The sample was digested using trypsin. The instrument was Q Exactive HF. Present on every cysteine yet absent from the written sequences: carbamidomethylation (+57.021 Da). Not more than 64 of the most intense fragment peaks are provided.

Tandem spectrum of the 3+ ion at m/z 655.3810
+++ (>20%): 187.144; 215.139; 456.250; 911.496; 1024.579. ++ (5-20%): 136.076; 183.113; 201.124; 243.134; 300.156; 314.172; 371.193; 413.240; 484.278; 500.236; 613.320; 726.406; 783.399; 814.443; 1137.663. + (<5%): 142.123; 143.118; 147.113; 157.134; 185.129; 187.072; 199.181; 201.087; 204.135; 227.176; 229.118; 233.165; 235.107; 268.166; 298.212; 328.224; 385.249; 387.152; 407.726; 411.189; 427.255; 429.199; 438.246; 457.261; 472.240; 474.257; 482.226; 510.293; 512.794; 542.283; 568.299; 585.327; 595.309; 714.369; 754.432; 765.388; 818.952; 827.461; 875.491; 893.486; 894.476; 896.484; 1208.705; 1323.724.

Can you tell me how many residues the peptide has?
Residue count: 18.

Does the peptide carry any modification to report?
The answer is no.

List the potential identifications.
TLIEALDAILPPSRPTEK (prob. 99%)

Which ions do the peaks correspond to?
y8 at 911.50; a2 at 187.14; b2 at 215.14; y9 at 1024.58; y8^2 at 456.25; internal-ALD at 300.16; y7 at 814.44; internal-IE at 243.13; internal-IEA at 314.17; internal-ALDA at 371.19; internal-LDAI at 413.24; y10 at 1137.66; y12 at 1323.72; y11 at 1208.71; internal-AL at 185.13; internal-EALD at 429.20; b3 at 328.22; y16^2 at 875.49; y1 at 147.11; y4-NH3^2 at 229.12; internal-AL-CO at 157.13; y9^2 at 512.79; y15^2 at 818.95; b4 at 457.26; internal-LI-CO at 199.18; internal-EA at 201.09; y8-H2O at 893.49; y8-NH3 at 894.48; internal-PPSR at 438.25; y7^2 at 407.73; internal-LIEA at 427.26; internal-LI at 227.18; y14^2 at 754.43; internal-DA at 187.07; b8 at 827.46; y4 at 474.26; b5-H2O at 510.29; internal-AIL at 298.21

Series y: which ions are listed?
y1, y4, y7, y8, y9, y10, y11, y12, y14, y15 and y16.

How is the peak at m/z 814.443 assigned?
Peak m/z 814.443 -> y7: the last 7 residues (PSRPTEK), charge 1+.

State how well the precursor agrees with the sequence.
m/z calculated: 655.3736. Resulting error: +11.3 ppm.